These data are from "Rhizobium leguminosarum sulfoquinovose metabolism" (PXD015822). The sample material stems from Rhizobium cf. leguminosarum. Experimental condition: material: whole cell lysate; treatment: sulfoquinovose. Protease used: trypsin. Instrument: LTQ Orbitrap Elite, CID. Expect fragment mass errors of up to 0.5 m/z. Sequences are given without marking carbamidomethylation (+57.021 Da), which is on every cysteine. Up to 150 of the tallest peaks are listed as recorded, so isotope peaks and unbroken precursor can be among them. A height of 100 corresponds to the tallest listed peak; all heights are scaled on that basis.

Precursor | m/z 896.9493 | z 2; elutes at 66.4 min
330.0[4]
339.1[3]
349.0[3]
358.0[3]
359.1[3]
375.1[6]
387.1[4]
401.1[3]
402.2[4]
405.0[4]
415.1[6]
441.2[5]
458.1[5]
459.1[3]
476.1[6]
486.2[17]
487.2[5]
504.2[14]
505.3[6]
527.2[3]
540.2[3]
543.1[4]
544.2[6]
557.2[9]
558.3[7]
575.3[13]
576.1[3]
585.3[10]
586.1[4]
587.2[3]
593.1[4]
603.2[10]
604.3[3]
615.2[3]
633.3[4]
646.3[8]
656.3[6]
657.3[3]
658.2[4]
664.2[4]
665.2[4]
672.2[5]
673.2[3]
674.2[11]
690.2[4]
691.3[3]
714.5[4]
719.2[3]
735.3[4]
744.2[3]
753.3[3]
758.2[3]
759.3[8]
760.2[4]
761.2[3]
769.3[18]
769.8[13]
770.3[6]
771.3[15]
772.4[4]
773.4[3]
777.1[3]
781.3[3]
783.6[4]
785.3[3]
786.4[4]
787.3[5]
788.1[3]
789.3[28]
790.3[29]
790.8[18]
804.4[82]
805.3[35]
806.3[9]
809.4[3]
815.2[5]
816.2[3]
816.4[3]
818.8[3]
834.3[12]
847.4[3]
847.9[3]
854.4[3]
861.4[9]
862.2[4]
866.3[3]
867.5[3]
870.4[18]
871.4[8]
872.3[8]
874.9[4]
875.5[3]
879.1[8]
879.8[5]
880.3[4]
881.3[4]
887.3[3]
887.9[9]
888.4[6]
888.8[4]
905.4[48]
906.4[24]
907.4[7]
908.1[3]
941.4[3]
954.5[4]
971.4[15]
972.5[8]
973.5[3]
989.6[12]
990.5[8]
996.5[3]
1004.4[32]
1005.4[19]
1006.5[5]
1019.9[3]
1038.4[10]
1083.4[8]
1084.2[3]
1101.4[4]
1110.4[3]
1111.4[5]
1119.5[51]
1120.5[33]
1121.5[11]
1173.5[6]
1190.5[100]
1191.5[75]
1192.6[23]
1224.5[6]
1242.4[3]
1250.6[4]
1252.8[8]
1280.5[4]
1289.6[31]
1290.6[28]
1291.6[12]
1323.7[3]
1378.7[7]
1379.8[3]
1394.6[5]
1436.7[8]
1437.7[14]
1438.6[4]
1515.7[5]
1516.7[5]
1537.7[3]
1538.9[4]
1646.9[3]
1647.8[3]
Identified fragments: {"415.1": "y3 +HMK", "544.2": "y4 +E", "804.4": "y6 +PY", "905.4": "y7 +T", "1004.4": "y8 +V", "1119.5": "y9 +D", "1190.5": "y10 +A", "1289.6": "y11 +V", "1436.7": "y12 +F", "1537.7": "y13 +T", "769.3": "y13++", "504.2": "b5", "603.2": "b6 +V", "674.2": "b7 +A", "789.3": "b8 +D", "989.6": "b10 +VT", "1378.7": "b13 +PYE", "1515.7": "b14 +H", "527.2": "y4-NH3", "787.3": "y6-NH3", "887.3": "y7-H2O", "1101.4": "y9-H2O", "1173.5": "y10-NH3", "339.1": "b4-H2O", "486.2": "b5-H2O", "585.3": "b6-H2O", "656.3": "b7-H2O", "771.3": "b8-H2O", "870.4": "b9-H2O", "971.4": "b10-H2O", "575.3": "a6", "646.3": "a7", "887.9": "precursor-H2O++", "487.2": "b5-H2O M+1", "505.3": "b5 M+1", "586.1": "b6-H2O M+1", "604.3": "b6 M+1", "657.3": "b7-H2O M+1", "772.4": "b8-H2O M+1", "788.1": "y6-NH3 M+1", "805.3": "y6 M+1", "871.4": "b9-H2O M+1", "906.4": "y7 M+1", "972.5": "b10-H2O M+1", "990.5": "b10 M+1", "1005.4": "y8 M+1", "1120.5": "y9 M+1", "1191.5": "y10 M+1", "1290.6": "y11 M+1", "1379.8": "b13 M+1", "1516.7": "b14 M+1"}
Shortlist:
- VGVTFVADVTPYEHMK (99%)
Mods: none | Molecular formula: C82H125N19O24S | Precursor error: -1.4 ppm | Neutral mass: 1791.884 Da